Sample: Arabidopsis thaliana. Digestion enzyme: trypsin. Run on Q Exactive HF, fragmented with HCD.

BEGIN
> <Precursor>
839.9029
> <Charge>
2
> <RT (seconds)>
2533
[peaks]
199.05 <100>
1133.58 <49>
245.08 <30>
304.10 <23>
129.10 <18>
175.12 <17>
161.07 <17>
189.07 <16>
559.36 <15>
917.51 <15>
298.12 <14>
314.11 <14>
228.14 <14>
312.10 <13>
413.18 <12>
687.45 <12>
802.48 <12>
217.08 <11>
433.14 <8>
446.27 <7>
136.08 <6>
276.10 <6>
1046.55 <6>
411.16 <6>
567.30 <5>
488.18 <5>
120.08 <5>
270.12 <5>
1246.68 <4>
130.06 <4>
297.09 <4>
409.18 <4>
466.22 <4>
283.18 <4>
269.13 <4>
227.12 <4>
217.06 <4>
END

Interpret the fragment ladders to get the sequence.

The uncharged mass of the precursor at m/z 839.9029 (2+) is 1677.791 Da.

Take water plus a proton (19.018) as the start and read the y series from the C-terminus:
y1 175.12: +156.10 = R
y ion 446.27: +271.15 = an unassigned stretch
y ion 559.36: +113.09 = L/I
y ion 687.45: +128.09 = K
y ion 802.48: +115.03 = D
y ion 917.51: +115.03 = D
y ion 1046.55: +129.04 = E
y ion 1133.58: +87.03 = S
Final y -> MH+: 545.22 = an unassigned stretch

Stepping through the b ions from the N-terminus, beginning from a proton (1.007):
b2 189.07: +188.06 = a gap that could be G + M, or S + T
b3 304.10: +115.03 = D
b4 433.14: +129.04 = E

Given the precursor mass, the b ion at 433.14 and the y ion at 1133.58 break bonds that are 113.09 apart: L/I

What the steps support is <gap 188.06>DELSEDDKL<gap 271.15>R; they leave the rest open. Leu and Ile weigh the same, so both are written L.

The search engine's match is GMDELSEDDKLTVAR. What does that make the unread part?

- GM: calculated 188.062, observed 188.06
- TVA: calculated 271.153, observed 271.15
Whole peptide: calculated 1677.788 Da, measured 1677.791.

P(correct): 0.99
Fragment assignments:
m/z 161.07: a2
m/z 175.12: y1
m/z 189.07: b2
m/z 217.08: int(SE)
m/z 245.08: int(DE)
m/z 276.10: a3
m/z 304.10: b3
m/z 433.14: b4
m/z 446.27: y4
m/z 559.36: y5
m/z 567.30: y10 2+
m/z 687.45: y6
m/z 802.48: y7
m/z 917.51: y8
m/z 1046.55: y9
m/z 1133.58: y10